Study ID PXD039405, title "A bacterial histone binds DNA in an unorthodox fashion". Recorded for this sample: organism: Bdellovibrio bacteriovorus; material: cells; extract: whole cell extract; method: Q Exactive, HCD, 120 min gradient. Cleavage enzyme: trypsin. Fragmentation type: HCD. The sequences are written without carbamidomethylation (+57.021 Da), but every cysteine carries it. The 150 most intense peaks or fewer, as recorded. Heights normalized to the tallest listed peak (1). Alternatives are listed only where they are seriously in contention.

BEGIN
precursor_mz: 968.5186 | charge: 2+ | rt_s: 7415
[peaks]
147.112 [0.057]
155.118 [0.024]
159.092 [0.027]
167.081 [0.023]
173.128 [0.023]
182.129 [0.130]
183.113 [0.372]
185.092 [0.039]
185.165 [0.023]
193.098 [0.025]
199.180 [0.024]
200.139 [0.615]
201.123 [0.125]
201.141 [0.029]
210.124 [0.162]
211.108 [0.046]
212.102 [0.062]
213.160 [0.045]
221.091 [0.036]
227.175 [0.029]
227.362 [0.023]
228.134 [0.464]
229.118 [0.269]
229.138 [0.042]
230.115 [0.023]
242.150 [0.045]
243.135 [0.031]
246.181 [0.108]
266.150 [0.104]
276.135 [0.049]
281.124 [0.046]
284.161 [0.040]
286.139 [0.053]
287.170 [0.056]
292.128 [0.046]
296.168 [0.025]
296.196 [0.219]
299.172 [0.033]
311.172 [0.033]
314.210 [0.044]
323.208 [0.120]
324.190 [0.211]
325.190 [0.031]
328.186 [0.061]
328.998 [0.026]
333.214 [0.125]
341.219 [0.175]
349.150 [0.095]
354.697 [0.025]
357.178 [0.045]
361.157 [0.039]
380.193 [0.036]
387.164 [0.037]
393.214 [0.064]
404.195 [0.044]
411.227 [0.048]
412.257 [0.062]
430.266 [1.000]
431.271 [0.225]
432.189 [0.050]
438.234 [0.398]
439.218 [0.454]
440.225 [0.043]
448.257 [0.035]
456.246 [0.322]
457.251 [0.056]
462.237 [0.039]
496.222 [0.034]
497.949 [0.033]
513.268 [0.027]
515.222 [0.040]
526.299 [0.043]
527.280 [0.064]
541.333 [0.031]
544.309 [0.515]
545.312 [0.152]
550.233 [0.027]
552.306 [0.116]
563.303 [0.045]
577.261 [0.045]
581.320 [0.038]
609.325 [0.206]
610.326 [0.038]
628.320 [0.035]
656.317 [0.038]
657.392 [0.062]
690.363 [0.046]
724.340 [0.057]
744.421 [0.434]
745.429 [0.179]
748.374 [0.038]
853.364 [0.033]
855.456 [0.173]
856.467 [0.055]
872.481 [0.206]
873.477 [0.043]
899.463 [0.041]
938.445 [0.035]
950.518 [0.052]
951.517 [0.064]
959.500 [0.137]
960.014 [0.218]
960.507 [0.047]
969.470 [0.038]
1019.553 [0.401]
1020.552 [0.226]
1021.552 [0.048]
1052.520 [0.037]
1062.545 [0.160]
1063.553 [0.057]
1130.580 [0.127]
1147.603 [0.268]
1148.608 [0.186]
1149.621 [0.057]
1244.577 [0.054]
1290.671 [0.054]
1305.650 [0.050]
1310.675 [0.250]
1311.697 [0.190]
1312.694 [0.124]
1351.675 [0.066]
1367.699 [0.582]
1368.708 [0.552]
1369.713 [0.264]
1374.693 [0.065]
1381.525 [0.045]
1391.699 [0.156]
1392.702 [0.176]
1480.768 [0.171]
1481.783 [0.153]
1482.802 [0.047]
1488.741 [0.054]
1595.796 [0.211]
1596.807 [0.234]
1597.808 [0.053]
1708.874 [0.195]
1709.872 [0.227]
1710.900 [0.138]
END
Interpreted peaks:
y(1): 147.11
y(2): 246.18
y(3): 333.21
y(4): 430.27
y(5): 544.31
y(6): 657.39
y(7): 744.42
y(8): 872.48
y(9): 1019.55
y(10): 1147.60
y(11): 1310.68
y(12): 1367.70
y(13): 1480.77
y(14): 1595.80
y(15): 1708.87
b(2): 228.13
b(3): 341.22
b(4): 456.25
b(12): 1392.70
y(4)-H2O: 412.26
y(5)-H2O: 526.30
y(5)-NH3: 527.28
y(8)-NH3: 855.46
y(10)-NH3: 1130.58
b(2)-H2O: 210.12
b(2)-NH3: 211.11
b(3)-H2O: 323.21
b(3)-NH3: 324.19
b(4)-H2O: 438.23
b(4)-NH3: 439.22
b(5)-NH3: 552.31
b(6)-NH3: 609.33
b(8)-H2O: 899.46
b(12)-H2O: 1374.69
b(13)-H2O: 1488.74
a(2): 200.14
precursor-H2O^2: 959.50
precursor-NH3^2: 960.01
int(PS-H2O): 167.08
int(SI-CO): 173.13
int(SI-H2O): 183.11
int(PS): 185.09
int(VL-CO): 185.17
int(GY-CO): 193.10
int(SI): 201.12
int(NP): 212.10
int(VL): 213.16
int(GY): 221.09
int(LD): 229.12
int(PSV-H2O): 266.15
int(QF): 276.14
int(PSV): 284.16
int(DLG): 286.14
int(YQ): 292.13
int(INP): 325.19
int(VLD): 328.19
int(GYQ): 349.15
int(QFQ): 404.20
int(LGYQ): 462.24
int(GYQF): 496.22
a(2) isotope: 201.14
b(2) isotope: 229.14
y(4) isotope: 431.27
b(4)-NH3 isotope: 440.23
b(4) isotope: 457.25
y(5) isotope: 545.31
b(6)-NH3 isotope: 610.33
y(7) isotope: 745.43
y(8) isotope: 873.48
y(9) isotope: 1020.55
y(9) 2nd isotope: 1021.55
y(10) isotope: 1148.61
y(10) 2nd isotope: 1149.62
y(12) isotope: 1368.71
y(12) 2nd isotope: 1369.71
y(13) isotope: 1481.78
y(14) isotope: 1596.81
y(14) 2nd isotope: 1597.81
y(15) isotope: 1709.87
Rank 1: QVLDLGYQFQSINPSVK [highly likely, 90%]
Elemental formula: C88H138N22O27
Calculated mass: 1935.0102 Da
Precursor mass error: +6.4 ppm
Share of listed intensity explained: 81%
Bonds covered: 15 of 16
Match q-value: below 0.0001
Taxon: Bdellovibrio bacteriovorus
Looks chimeric with: ASAMAITDISNLNAELSSK [z=2] - b(3) 230.12, b(4) 361.16, b(5) 432.19, y(5) 563.30, y(10) 1062.55, y(13) 1391.70